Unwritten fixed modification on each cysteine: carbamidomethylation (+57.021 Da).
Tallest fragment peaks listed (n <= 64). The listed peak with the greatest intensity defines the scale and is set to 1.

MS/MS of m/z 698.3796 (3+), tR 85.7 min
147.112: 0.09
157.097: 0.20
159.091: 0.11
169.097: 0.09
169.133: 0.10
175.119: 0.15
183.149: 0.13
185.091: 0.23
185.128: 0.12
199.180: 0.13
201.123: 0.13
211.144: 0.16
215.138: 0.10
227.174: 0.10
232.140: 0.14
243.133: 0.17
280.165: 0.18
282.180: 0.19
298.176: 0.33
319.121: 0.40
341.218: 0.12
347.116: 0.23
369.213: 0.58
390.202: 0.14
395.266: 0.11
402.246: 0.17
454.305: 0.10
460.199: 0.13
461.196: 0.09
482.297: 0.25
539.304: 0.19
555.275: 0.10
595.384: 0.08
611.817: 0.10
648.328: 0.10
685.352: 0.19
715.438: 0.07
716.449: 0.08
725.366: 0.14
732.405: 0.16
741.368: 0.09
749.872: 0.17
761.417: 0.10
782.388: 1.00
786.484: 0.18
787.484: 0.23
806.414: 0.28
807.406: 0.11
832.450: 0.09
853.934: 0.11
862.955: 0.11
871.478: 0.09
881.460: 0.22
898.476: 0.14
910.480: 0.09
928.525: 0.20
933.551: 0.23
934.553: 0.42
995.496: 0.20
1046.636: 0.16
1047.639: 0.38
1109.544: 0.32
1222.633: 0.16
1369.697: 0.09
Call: SPLAIIEFLNNVGGEHGIGR
Conf.: 99%
Modified residues: none | Formula: C93H149N27O28 | Protein match: Argininosuccinate synthase (100119510, A0A7M7G3Z3) | Measured neutral mass: 2092.117 Da | Order not shown by the fragments: S1-P2, G14-E15, G17-I18
Ion assignments: {"782.388": "y8", "369.213": "b4", "298.176": "b3", "1109.544": "y11", "806.414": "y15++", "482.297": "b5", "185.091": "b2", "881.460": "y9", "995.496": "y10", "157.097": "a2", "539.304": "y5", "685.352": "y13++", "282.180": "internal PLA", "280.165": "b3-H2O", "749.872": "y14++", "402.246": "y4", "243.133": "internal IE", "211.144": "internal PL", "1222.633": "y12", "175.119": "y1", "725.366": "y7", "898.476": "y17++", "390.202": "internal IEF", "232.140": "y2", "199.180": "internal II-CO", "183.149": "internal PL-CO", "185.128": "internal LA", "341.218": "a4", "862.955": "y16++", "395.266": "internal PLAI", "227.174": "internal II", "611.817": "y12++", "215.138": "internal IE-CO", "555.275": "y11++", "454.305": "a5", "1369.697": "y13", "595.384": "b6"}
Probably co-isolated: CWLFATLNVIR, 2+, precursor 696.88. Ions: b2 347.116, b3 460.199, y7 786.484, y8 933.551, y9 1046.636

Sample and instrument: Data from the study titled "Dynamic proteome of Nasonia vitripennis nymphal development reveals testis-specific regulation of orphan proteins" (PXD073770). Sample from Nasonia vitripennis. Proteins were digested with trypsin. Data were collected on Q Exactive HF.